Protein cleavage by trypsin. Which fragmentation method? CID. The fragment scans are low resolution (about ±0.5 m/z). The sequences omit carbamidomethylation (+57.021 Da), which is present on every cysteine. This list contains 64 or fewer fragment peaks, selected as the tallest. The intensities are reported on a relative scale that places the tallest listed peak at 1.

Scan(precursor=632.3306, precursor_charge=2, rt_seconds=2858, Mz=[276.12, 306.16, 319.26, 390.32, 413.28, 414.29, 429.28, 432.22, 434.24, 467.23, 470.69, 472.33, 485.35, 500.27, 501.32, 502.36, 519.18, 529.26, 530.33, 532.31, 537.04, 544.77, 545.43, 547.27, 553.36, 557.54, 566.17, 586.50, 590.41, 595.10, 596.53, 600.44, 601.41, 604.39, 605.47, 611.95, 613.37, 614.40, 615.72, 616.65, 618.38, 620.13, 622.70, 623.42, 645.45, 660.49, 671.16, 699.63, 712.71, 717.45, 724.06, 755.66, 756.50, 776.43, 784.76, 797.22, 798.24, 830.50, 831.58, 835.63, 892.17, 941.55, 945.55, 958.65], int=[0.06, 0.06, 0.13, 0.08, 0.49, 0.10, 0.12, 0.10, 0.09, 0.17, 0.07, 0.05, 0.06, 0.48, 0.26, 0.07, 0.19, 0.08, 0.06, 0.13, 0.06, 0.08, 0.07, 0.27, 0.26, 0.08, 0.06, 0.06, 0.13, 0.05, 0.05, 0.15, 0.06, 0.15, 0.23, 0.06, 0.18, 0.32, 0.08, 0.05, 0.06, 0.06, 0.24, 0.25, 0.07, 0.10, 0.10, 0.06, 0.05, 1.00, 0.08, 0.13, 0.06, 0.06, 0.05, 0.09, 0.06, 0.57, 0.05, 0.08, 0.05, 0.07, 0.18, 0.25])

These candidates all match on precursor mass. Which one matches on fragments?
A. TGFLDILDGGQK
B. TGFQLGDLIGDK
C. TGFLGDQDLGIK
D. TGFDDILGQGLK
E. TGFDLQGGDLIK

Final answer: B, TGFQLGDLIGDK. Tally of matched b and y ions: 3 for A, 13 for B, 4 for C, 5 for D and 5 for E.

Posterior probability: 99%
Marked peaks:
306.16: b3
319.26: y3
432.22: y4
434.24: b4
529.26: b5-H2O
545.43: y5
547.27: b5
553.36: y10++
586.50: b6-H2O
604.39: b6
623.42: p-H2O++
660.49: y6
717.45: y7
830.50: y8
831.58: y8 iso1
941.55: y9-NH3
945.55: b9
958.65: y9